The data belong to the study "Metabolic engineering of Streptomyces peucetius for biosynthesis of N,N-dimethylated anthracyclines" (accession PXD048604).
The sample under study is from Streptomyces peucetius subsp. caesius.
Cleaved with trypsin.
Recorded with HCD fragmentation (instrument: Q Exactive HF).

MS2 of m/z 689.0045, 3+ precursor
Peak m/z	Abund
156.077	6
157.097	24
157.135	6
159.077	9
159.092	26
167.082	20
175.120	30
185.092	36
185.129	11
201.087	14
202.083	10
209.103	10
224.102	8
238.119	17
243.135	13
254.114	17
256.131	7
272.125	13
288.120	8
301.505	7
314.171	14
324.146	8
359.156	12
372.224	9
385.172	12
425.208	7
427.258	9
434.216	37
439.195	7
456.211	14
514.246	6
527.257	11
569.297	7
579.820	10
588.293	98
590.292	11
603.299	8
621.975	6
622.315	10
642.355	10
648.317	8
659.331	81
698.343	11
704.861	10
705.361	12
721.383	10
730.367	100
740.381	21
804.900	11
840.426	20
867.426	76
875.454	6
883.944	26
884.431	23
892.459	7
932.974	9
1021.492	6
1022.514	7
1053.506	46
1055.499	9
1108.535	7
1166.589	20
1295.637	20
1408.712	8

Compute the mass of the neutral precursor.
A neutral mass of 2063.992 Da follows from (m/z − 1.00728) × 3.

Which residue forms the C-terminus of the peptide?
It is arginine (R).

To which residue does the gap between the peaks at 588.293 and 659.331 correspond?
The separation is 71.038, consistent with alanine (A) at residue mass 71.037.

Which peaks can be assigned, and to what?
y1 175.120; y3 434.216; y5 588.293; y6 659.331; y7 730.367; y8 867.426; y9 1053.506; y9^2 527.257; y10 1166.589; y11 1295.637; y11^2 648.317; y12 1408.712; y12^2 704.861; y13^2 740.381; y14^2 804.900; y15^2 840.426; y16^2 883.944; y17^3 621.975; b3 202.083; y3-17^2 209.103; b6-18 439.195; internal-SP-28 157.097; internal-AI-28 157.135; internal-SA 159.077; internal-SP-18 167.082; internal-SP 185.092; internal-AI 185.129; internal-AE 201.087; internal-PSA-18 238.119; internal-IE 243.135; internal-SPS-18 254.114; internal-PSA 256.131; internal-SPS 272.125; internal-SAE 288.120; internal-EAI 314.171; internal-WH 324.146; internal-SAEA 359.156; internal-PSAE 385.172; internal-AIEL 427.258; internal-PSAEA 456.211; internal-PSAEAI 569.297; immonium W 159.092; y17^3+i 622.315; y12^2+i 705.361

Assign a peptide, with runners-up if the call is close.
GGSPSAEAIELWHAAPGC[Carbamidomethyl]VR
Estimated probability: 0.99